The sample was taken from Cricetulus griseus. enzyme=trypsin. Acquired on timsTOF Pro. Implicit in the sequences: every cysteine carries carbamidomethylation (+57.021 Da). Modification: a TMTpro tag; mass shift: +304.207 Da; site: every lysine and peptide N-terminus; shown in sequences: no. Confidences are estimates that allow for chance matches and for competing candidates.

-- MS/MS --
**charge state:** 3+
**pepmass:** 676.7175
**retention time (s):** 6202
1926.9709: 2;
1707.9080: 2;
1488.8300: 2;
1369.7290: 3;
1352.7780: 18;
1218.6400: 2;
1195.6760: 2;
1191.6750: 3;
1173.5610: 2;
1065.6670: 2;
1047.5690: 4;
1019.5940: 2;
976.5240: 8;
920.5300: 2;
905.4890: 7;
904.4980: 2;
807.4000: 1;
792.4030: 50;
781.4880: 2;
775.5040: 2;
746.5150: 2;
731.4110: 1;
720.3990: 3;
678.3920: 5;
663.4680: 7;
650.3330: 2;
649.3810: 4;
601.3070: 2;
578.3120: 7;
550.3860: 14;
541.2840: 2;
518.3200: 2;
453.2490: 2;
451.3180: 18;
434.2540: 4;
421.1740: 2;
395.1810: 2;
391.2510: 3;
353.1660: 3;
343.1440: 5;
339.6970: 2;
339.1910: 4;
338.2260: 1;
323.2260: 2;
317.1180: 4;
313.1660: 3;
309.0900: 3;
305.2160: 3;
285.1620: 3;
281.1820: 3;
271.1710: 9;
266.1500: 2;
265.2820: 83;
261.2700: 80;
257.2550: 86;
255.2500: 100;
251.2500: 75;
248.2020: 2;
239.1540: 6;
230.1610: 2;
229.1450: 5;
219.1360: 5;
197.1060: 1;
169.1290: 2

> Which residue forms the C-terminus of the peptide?
K = lysine.

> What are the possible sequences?
ESGVDIAAGNM[Oxidation]LVK (99%)

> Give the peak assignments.
| m/z | ion |
|---|---|
| 451.3180 | y1 |
| 550.3860 | y2 |
| 663.4680 | y3 |
| 434.2540 | b1 |
| 578.3120 | b3 |
| 792.4030 | b5 |
| 905.4890 | b6 |
| 976.5240 | b7 |
| 1047.5690 | b8 |
| 1218.6400 | b10 |
| 305.2160 | intact tag |